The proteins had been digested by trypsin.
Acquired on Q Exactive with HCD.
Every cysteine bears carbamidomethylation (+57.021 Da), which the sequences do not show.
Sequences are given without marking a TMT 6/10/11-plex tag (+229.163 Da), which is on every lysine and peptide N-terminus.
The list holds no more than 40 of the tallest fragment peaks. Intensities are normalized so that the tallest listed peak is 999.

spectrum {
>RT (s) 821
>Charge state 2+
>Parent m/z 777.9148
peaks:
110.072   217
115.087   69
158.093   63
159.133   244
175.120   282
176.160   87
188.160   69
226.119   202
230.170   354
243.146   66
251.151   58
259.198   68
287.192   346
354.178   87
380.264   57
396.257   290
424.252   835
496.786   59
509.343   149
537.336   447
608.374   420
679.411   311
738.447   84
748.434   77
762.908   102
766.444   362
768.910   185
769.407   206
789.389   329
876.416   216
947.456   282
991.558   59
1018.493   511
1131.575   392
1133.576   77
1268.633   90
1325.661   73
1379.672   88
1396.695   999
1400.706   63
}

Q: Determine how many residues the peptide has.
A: It has 13 residues.

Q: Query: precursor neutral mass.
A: First m/z − 1.00728, then × 2: 1553.815 Da.

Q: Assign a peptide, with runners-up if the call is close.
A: GHLAASPQQSSSR
Match confidence: very strong

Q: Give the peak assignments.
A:
ion	m/z
b2	424.252
y10	1018.493
b3	537.336
b4	608.374
y11	1131.575
b6	766.444
whole tag	230.170
b1	287.192
y7	789.389
b5	679.411
a2	396.257
y1	175.120
y9	947.456
immonium H	110.072
y8	876.416
parent-NH3²⁺	769.407
internal-PQ	226.119
parent-H2O²⁺	768.910
a3	509.343
y12	1268.633
internal-PQQ	354.178
a6	738.447
b6-H2O	748.434
a1	259.198
y1-NH3	158.093
b8	991.558
internal-HL	251.151

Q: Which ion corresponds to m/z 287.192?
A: m/z 287.192, ion b1, the first residue (G), charge 1+.

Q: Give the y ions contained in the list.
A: y1, y7, y8, y9, y10, y11 and y12.

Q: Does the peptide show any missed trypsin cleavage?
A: Zero missed sites.